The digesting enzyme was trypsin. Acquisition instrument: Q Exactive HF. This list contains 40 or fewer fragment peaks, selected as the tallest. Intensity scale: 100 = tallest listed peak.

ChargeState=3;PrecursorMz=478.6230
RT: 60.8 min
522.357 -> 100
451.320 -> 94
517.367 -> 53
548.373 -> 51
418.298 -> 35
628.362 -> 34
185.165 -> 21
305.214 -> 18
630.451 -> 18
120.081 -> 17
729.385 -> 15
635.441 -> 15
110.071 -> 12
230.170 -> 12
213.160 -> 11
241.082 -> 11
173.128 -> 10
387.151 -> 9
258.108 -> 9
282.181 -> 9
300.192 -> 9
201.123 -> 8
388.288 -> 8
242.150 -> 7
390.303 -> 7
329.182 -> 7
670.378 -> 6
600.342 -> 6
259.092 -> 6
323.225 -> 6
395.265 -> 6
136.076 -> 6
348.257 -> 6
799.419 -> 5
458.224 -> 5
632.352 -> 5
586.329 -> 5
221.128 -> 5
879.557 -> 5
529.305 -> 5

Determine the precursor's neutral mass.
With 1.00728 as the proton mass, (m/z − 1.00728) × 3 = 1432.847 Da.

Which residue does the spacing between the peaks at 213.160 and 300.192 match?
Measured gap 87.032 versus residue mass 87.032: a match to serine (S).

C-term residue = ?
Lysine, i.e. K.

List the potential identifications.
1. VLSLQEEIAK[TMTpro] [0.99]

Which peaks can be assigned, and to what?
173.128: internal LS-CO
185.165: a(2)
201.123: internal LS
213.160: b(2)
241.082: internal EE-H2O
242.150: internal LQ
258.108: internal QE
259.092: internal EE
282.181: b(3)-H2O
300.192: b(3)
305.214: whole tag
329.182: internal SLQ
387.151: internal QEE
395.265: b(4)-H2O
451.320: y(1)
458.224: internal SLQE
522.357: y(2)
635.441: y(3)
670.378: b(6)
799.419: b(7)

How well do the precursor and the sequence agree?
The theoretical value, m/z 478.6227, yields a relative error of +0.7 ppm.